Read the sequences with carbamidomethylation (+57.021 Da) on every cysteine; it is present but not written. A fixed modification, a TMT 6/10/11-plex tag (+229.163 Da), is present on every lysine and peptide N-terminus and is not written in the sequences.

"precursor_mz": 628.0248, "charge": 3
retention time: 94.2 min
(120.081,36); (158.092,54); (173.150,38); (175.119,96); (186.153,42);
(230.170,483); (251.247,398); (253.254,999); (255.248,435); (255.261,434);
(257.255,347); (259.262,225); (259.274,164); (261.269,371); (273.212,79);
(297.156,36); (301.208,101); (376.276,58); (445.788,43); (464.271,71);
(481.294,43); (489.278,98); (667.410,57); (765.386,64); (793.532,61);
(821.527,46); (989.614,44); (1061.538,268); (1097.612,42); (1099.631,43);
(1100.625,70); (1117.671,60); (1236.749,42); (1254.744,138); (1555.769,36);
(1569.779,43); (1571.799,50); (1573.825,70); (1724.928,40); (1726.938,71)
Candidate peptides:
  AYKPAQFEGSLGR (confidence 0.99)
Formula: C80[13C]8H138N20[15N]2O23
Cleavages seen: 7 of 12
Source protein: DNA topoisomerase 2-associated protein PAT1 (MGAL_10B027313, A0A8B6HSB1)
Residues: 663-675
Taxon: Mytilus galloprovincialis
Residues whose order the peaks leave open: P4-A5, F7-E8, G9-G12
Fragment ions: 120.081: Imm-F; 158.092: y1-NH3; 175.119: y1; 230.170: whole tag; 273.212: a1; 301.208: b1; 464.271: b2; 489.278: y5; 765.386: y7; 793.532: a3; 821.527: b3; 989.614: b5; 1061.538: y10; 1117.671: b6

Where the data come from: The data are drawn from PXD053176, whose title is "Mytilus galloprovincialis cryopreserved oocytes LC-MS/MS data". organism=Mytilus galloprovincialis. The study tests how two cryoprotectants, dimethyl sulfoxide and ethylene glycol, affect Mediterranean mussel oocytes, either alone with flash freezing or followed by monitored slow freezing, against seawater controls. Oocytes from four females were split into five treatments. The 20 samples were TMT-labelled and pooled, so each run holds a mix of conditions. Proteins were proteolysed with trypsin. Instrument: LTQ Orbitrap Elite.